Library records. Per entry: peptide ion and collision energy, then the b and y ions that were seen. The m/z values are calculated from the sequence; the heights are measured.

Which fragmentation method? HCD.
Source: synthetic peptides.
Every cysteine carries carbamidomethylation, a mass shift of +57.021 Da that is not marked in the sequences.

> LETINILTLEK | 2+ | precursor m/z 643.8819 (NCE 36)
147.113[18] "y1+";
243.134[100] "b2+";
276.155[21] "y2+";
344.182[34] "b3+";
389.239[26] "y3+";
457.266[7] "b4+";
490.287[57] "y4+";
571.309[6] "b5+";
603.371[50] "y5+";
684.393[5] "b6+";
716.455[19] "y6+";
830.498[51] "y7+";
943.582[15] "y8+";
1044.630[30] "y9+";
1173.672[6] "y10+"

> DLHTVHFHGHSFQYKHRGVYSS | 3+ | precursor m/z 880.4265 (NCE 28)
366.177[36] "b3+";
467.225[36] "b4+";
566.293[18] "b5+";
591.284[9] "b10++";
634.800[9] "b11++";
668.336[14] "y6+";
703.352[18] "b6+";
729.860[14] "y12++";
772.363[18] "b13++";
798.389[55] "y13++";
805.395[32] "y7+";
826.900[32] "y14++";
850.421[14] "b7+";
895.430[36] "y15++";
917.942[23] "b15++";
968.964[36] "y16++";
1037.493[100] "y17++";
1087.027[50] "y18++";
1137.551[91] "y19++"

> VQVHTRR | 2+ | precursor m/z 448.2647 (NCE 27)
175.119[100] "y1+";
228.134[82] "b2+";
285.167[21] "y4++";
327.203[13] "b3+";
331.220[6] "y2+";
334.701[35] "y5++";
398.730[42] "y6++";
432.268[16] "y3+";
464.262[11] "b4+";
565.309[7] "b5+";
569.327[31] "y4+";
668.395[29] "y5+";
721.410[69] "b6+"

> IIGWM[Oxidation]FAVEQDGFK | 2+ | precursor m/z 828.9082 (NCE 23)
147.113[11] "y1+";
227.175[65] "b2+";
284.197[21] "b3+";
294.181[4] "y2+";
351.203[23] "y3+";
466.230[17] "y4+";
470.276[26] "b4+";
594.288[51] "y5+";
617.312[35] "b5+";
687.313[45] "y11++";
715.824[100] "y12++";
723.331[80] "y6+";
764.380[21] "b6+";
772.366[70] "y13++";
822.399[61] "y7+";
835.417[19] "b7+";
893.436[63] "y8+";
934.486[24] "b8+";
1040.505[91] "y9+";
1063.528[6] "b9+";
1187.540[79] "y10+";
1191.587[4] "b10+";
1306.614[6] "b11+";
1363.635[2] "b12+";
1373.620[8] "y11+";
1430.641[95] "y12+";
1510.703[3] "b13+";
1543.725[2] "y13+"

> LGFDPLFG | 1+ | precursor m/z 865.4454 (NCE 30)
171.113[14] "b2+";
223.108[42] "y2+";
318.181[15] "b3+";
336.192[13] "y3+";
433.208[36] "b4+";
433.245[100] "y4+";
530.261[52] "b5+";
548.271[10] "y5+";
643.345[61] "b6+";
790.413[32] "b7+"

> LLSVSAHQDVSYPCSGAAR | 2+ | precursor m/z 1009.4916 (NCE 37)
175.119[27] "y1+";
227.175[40] "b2+";
246.156[6] "y2+";
314.207[25] "b3+";
374.215[10] "y4+";
461.247[8] "y5+";
500.308[4] "b5+";
621.277[9] "y6+";
708.404[8] "b7+";
718.330[100] "y7+";
724.323[17] "y13++";
803.357[6] "y15++";
836.462[9] "b8+";
881.393[27] "y8+";
896.408[4] "y17++";
951.489[13] "b9+";
968.425[61] "y9+";
1050.558[7] "b10+";
1067.494[65] "y10+";
1137.590[4] "b11+";
1182.521[72] "y11+";
1310.579[62] "y12+";
1447.638[31] "y13+";
1518.675[10] "y14+";
1605.707[17] "y15+"

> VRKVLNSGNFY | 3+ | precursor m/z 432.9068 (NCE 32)
182.081[100] "y1+";
256.177[6] "b2+";
298.716[2] "b5++";
329.150[8] "y2+";
355.737[5] "b6++";
384.272[6] "b3+";
399.253[6] "b7++";
427.764[16] "b8++";
483.340[9] "b4+";
484.785[41] "b9++";
558.320[8] "b10++";
596.424[12] "b5+";
710.467[14] "b6+";
797.499[3] "b7+";
854.521[11] "b8+";
968.564[27] "b9+"

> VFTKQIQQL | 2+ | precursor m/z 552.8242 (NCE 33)
132.102[84] "y1+";
247.144[58] "b2+";
260.160[100] "y2+";
604.345[37] "b5+";
717.429[32] "b6+";
757.457[21] "y6+";
845.488[26] "b7+";
858.504[63] "y7+";
1005.573[16] "y8+"

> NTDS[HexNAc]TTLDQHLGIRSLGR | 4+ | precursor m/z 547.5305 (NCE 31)
175.119[8] "y1+";
216.098[61] "b2+";
331.125[9] "b3+";
379.735[13] "y7++";
436.277[14] "y8++";
455.597[5] "y12+++";
489.279[8] "y13+++";
504.807[13] "y9++";
522.962[8] "y14+++";
568.836[83] "y10++";
626.349[72] "y11++";
682.891[74] "y12++";
733.415[100] "y13++";
783.939[73] "y14++"